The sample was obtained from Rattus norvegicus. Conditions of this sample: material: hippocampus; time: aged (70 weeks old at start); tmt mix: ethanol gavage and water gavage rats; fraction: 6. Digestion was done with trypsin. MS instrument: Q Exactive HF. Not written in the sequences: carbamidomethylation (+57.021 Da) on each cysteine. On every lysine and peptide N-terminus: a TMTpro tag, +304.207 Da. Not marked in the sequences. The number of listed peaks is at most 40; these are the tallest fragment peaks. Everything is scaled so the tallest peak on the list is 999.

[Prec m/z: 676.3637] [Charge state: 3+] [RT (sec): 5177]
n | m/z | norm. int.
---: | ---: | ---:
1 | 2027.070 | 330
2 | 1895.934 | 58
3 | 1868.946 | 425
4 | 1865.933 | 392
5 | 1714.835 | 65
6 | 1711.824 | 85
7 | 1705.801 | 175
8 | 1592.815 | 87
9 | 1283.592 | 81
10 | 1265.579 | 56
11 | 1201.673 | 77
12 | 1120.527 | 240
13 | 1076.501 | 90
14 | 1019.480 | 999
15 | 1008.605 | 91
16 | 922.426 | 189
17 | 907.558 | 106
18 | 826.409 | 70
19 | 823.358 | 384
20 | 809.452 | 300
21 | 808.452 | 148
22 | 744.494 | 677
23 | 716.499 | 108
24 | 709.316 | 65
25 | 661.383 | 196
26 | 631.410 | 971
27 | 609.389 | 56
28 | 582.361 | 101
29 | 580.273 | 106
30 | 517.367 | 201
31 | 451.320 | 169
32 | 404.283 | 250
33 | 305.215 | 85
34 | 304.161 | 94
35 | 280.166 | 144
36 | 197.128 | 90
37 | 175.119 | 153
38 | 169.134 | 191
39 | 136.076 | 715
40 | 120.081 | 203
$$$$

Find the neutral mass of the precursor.
2026.069 Da, i.e. (m/z − 1.00728) × 3.

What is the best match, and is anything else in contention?
VLNLYTPVNEFEER
Confidence: 99%

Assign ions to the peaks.
120.081	imm F
136.076	imm Y
169.134	internal PV-CO
175.119	y1
197.128	internal PV
304.161	y2
305.215	cleaved tag
404.283	b1
517.367	b2
580.273	y4
631.410	b3
709.316	y5
716.499	a4
744.494	b4
823.358	y6
907.558	b5
922.426	y7
1008.605	b6
1019.480	y8
1120.527	y9
1265.579	y10-H2O
1283.592	y10
2027.070	precursor

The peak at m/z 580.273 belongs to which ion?
That peak, m/z 580.273, is y4: the last 4 residues (FEER), charge 1+.